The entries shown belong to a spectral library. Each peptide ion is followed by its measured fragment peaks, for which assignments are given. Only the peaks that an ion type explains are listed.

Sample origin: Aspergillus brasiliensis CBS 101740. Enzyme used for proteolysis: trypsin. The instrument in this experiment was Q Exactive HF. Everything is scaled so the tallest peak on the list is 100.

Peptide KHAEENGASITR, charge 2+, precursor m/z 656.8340
-----
1047.504 (96) [y10]
976.469 (37) [y9]
847.419 (16) [y8]
718.381 (13) [y7]
648.320 (11) [precursor-17^2+]
592.788 (100) [y11^2+]
266.162 (15) [b2]
209.102 (22) [internal HA]
175.118 (10) [y1]
110.072 (37) [immonium H]
-----
Confidence: firm